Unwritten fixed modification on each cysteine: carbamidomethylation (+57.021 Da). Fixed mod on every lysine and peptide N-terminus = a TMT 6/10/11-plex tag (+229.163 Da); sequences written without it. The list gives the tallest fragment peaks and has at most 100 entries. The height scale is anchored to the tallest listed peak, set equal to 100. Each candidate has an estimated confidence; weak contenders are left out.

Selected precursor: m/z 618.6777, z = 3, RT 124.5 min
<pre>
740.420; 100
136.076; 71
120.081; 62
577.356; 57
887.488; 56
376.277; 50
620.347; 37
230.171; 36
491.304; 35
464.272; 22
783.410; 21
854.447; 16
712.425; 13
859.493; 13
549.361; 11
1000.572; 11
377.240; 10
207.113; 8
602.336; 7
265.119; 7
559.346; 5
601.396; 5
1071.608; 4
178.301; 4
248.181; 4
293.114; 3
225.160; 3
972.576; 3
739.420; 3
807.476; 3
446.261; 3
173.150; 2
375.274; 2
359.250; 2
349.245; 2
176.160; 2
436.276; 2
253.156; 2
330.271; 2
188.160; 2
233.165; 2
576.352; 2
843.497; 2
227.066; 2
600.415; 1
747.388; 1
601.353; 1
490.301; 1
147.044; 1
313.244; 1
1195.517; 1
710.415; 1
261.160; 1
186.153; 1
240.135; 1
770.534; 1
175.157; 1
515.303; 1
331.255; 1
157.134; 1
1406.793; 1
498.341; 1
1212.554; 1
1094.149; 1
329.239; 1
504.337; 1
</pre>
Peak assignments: 120.081 [F immonium] | 136.076 [Y immonium] | 230.171 [cleaved tag] | 233.165 [internal FL-CO] | 261.160 [internal FL] | 265.119 [internal YE-CO] | 293.114 [internal YE] | 349.245 [a1] | 359.250 [y1-NH3] | 376.277 [y1] | 377.240 [b1] | 436.276 [a2] | 446.261 [b2-H2O] | 464.272 [b2] | 491.304 [y2] | 549.361 [a3] | 559.346 [b3-H2O] | 577.356 [b3] | 602.336 [y3-H2O] | 620.347 [y3] | 712.425 [a4] | 740.420 [b4] | 783.410 [y4] | 854.447 [y5] | 859.493 [a5] | 887.488 [b5] | 972.576 [a6] | 1000.572 [b6] | 1071.608 [b7]
Proposed peptide: FSLYFLAYEDK
Assignment confidence: 99%
Elemental formula: C85[13C]8H134N14[15N]2O23 | Monoisotopic mass: 1853.0017 Da | Error: +5.2 ppm | Explained intensity: 90% | Backbone bonds with an ion: 10 of 10 | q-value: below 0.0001

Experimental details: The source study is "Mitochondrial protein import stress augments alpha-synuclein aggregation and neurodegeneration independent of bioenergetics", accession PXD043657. The sample originates from Mus musculus. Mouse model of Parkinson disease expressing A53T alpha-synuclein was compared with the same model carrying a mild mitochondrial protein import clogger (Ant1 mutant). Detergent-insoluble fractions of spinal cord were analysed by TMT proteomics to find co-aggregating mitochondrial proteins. Conditions of this sample: material: spinal cord, Triton X-100 insoluble fraction; extract: 0.5% Triton X-100 insoluble fraction. The protein sample was treated with trypsin for digestion. The mass spectrometer used for acquisition was Orbitrap Fusion Lumos.